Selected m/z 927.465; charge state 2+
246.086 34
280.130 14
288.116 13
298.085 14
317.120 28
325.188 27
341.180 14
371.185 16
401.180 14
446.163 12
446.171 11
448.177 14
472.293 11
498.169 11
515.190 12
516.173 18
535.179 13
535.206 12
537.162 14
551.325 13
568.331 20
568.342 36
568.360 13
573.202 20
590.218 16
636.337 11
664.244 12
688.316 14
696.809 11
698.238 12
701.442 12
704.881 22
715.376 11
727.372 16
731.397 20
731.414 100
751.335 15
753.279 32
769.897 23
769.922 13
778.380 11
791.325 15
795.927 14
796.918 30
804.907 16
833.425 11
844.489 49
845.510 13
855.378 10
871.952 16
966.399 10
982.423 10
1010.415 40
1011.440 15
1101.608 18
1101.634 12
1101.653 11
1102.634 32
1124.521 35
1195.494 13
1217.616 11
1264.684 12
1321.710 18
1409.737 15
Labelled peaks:
ion	m/z
b2	246.086
int(AES)	288.116
int(PIN)	325.188
y3-17	341.180
b4	446.171
b5-18	515.190
b5-17	516.173
y10^2+	551.325
y5	568.342
b6-17	573.202
b6	590.218
y13^2+	704.881
y6	731.414
b7	753.279
y15-18^2+	795.927
y15^2+	804.907
y7	844.489
a10	982.423
b10	1010.415
y10	1101.634
y11	1264.684
y12	1321.710
Shortlist:
1. NMAESGYSGIIYPINPK | 99%
Theoretical neutral mass: 1852.9029 Da | Bond coverage: 8 of 16 | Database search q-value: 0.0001 | Protein match: Acetate--CoA ligase [ADP-forming] I (NEF87_001703, A0ABY6HPG9)

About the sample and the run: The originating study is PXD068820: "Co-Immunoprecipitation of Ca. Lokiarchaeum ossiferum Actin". The origin of the sample is Candidatus Lokiarchaeum ossiferum. Experimental condition: material: formaldehyde-crosslinked cell lysate; treatment: anti-Lokiactin antibody pull-down; extract: immunoprecipitation, on-bead digest. The digesting enzyme was trypsin. Instrument = timsTOF HT.